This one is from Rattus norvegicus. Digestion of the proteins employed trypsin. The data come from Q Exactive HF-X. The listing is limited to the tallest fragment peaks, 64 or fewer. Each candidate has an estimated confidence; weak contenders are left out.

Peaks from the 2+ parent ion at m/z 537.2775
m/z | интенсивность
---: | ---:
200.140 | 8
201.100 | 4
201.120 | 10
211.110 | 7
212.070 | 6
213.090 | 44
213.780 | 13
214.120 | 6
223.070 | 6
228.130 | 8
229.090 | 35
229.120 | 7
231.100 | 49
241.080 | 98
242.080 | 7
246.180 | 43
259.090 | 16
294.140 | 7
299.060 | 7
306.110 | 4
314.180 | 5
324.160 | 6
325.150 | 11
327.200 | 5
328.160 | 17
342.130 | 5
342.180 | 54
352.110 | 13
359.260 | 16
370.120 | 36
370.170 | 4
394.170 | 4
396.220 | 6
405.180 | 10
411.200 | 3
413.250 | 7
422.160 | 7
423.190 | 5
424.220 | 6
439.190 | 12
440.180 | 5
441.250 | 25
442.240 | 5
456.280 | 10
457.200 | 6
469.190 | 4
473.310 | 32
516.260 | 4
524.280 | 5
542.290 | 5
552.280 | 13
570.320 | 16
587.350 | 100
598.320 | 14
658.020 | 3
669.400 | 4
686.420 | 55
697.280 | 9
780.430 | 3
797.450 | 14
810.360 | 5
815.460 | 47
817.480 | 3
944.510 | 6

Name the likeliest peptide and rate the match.
EEEVNNLVK [0.99]

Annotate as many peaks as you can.
587.35 is y5; 241.08 is b2-H2O; 686.42 is y6; 231.10 is a2; 815.46 is y7; 246.18 is y2; 370.12 is b3-H2O; 473.31 is y4; 328.16 is internal-VNN; 259.09 is b2; 359.26 is y3; 570.32 is y5-NH3; 797.45 is y7-H2O; 456.28 is y4-NH3; 697.28 is b6-H2O; 229.12 is internal-EV; 944.51 is y8; 457.20 is internal-EVNN; 214.12 is internal-VN; 327.20 is internal-NLV; 810.36 is b7-H2O; 469.19 is b4-H2O; 669.40 is y6-NH3